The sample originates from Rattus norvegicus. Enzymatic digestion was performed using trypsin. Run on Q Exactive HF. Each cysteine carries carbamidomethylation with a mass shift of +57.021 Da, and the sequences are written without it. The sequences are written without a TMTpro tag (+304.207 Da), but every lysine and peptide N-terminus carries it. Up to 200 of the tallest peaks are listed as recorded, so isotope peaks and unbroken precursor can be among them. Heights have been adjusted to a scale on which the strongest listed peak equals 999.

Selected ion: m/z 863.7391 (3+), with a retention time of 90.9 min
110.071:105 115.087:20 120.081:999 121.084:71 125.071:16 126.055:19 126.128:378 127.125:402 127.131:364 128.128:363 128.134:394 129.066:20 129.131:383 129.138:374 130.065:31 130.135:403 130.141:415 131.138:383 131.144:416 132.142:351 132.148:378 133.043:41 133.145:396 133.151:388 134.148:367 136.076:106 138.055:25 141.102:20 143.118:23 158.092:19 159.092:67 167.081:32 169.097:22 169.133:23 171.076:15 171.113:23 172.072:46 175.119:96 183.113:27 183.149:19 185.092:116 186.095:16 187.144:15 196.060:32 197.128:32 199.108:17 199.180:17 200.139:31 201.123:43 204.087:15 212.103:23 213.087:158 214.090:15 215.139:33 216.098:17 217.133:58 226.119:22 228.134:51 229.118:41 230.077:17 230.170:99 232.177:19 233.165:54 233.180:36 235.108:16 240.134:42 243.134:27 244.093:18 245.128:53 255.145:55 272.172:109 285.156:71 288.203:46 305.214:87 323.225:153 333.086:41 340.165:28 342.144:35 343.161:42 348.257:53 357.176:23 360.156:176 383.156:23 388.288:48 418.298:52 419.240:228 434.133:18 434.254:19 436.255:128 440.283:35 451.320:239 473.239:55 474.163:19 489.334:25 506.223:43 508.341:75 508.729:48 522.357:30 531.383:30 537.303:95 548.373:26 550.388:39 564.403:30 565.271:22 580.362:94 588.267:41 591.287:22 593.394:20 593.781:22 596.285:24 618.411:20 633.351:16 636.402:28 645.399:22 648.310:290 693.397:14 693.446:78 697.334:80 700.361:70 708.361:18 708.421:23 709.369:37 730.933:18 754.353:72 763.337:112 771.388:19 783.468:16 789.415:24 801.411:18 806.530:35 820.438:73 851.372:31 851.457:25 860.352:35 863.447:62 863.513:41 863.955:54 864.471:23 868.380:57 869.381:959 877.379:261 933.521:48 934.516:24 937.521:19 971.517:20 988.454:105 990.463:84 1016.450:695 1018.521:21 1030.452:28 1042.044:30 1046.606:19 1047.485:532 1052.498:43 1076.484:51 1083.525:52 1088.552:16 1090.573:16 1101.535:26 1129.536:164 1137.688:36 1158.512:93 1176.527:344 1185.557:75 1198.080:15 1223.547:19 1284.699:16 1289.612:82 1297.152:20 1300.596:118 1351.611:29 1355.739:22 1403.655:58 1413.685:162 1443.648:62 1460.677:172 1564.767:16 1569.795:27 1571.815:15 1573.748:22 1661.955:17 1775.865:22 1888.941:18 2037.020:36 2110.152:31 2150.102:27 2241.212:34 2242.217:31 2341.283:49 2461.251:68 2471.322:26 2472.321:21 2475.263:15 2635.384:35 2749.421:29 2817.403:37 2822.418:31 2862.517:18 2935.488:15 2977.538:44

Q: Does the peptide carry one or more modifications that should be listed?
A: Negative.

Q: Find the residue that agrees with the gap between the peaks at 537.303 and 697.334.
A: A residue mass of 160.031, that of cysteine (C) with carbamidomethylation, matches the observed gap of 160.031.

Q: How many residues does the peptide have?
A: Residues: 21.

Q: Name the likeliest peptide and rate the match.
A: MTCGDFIGNLEGLNDGGDFPR [almost certain]

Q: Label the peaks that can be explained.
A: F immonium 120.081; F immonium isotope 121.084; reporter 126.128; reporter 127.125; reporter 127.131; reporter 128.128; reporter 128.134; reporter 129.131; reporter 129.138; reporter 130.135; reporter 130.141; reporter 131.138; reporter 131.144; reporter 132.142; reporter 132.148; C(cam) immonium 133.043; reporter 133.145; reporter 133.151; reporter 134.148; internal IG-CO 143.118; y1-NH3 158.092; internal IG 171.113; internal GN 172.072; y1 175.119; internal NL-CO 200.139; internal LE-CO 215.139; internal FP-CO 217.133; internal NL 228.134; internal ND 230.077; internal LE 243.134; internal FP 245.128; y2-NH3 255.145; y2 272.172; internal IGN 285.156; whole tag 305.214; internal CGD 333.086; internal LND 343.161; internal NLE 357.176; internal DFP 360.156; y3 419.240; internal TCGD 434.133; b1 436.255; b2 537.303; y5 591.287; y6 648.310; b3 697.334; b4 754.353; y7 763.337; b5-H2O 851.372; y8-NH3 860.352; b5 869.381; y8 877.379; a6 988.454; y9 990.463; b6 1016.450; y10-NH3 1030.452; y10 1047.485; a7 1101.535; b7 1129.536; y11-H2O 1158.512; y11 1176.527; y12 1289.612; b9 1300.596; y13 1403.655; b10 1413.685; y14-NH3 1443.648; y14 1460.677; y15 1573.748
Likely interfering peptide: MCINTEWGAFGDDGSLEDIR, 3+, precursor 864.07. Ions: y2 288.203; b2 596.285; b3 709.369; y7 789.415; y10 1076.484; y11 1223.547; y13 1351.611